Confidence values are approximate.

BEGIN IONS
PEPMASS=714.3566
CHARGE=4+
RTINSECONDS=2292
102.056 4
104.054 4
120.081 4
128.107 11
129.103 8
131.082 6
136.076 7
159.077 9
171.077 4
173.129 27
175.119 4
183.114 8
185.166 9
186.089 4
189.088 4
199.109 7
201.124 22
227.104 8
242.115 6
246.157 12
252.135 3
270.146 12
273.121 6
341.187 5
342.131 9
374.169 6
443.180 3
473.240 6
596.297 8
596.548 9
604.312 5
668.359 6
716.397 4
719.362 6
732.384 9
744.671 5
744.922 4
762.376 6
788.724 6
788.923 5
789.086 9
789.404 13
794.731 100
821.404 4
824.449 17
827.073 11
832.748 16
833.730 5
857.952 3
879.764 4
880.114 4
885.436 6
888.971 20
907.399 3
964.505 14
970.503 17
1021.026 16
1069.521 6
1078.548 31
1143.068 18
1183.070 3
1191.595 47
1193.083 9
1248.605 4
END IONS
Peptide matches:
1) VTSANPEDTYEALQKYGRDLVEEAR: firm, 99%
Modified residues: none; Chemical formula: C122H192N34O45; Precursor error: +6.7 ppm; Share of listed intensity explained: 77%; Bonds covered: 16 of 24; Protein match: Chaperone protein ClpB (clpB, Q72AW6); Location: 154-178; Organism: Nitratidesulfovibrio vulgaris
Assignments:
175.119 y1
246.157 y2
716.397 y6
604.312 y10 2+
668.359 y11 2+
732.384 y12 2+
788.923 y13 2+
824.449 y14 2+
888.971 y15 2+
970.503 y16 2+
1021.026 y17 2+
1078.548 y18 2+
719.362 y18 3+
1143.068 y19 2+
762.376 y19 3+
1191.595 y20 2+
794.731 y20 3+
1248.605 y21 2+
832.748 y21 3+
885.436 y23 3+
201.124 b2
473.240 b5
1069.521 y18-H2O 2+
1183.070 y20-NH3 2+
183.114 b2-H2O
270.146 b3-H2O
341.187 b4-H2O
173.129 a2
131.082 internal SA-CO
159.077 internal SA
171.077 internal TS-H2O
186.089 internal AN
189.088 internal TS
199.109 internal PE-CO
227.104 internal PE
273.121 internal SAN
342.131 internal PED
374.169 internal TSAN
443.180 internal PEDT
102.056 imm. E
136.076 imm. Y

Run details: Organisms in this study: Nitratidesulfovibrio vulgaris str. Hildenborough and Methanococcus maripaludis S2. Protease for the digest: trypsin. Peptides were fragmented with HCD and the spectra were recorded on Orbitrap Exploris 480.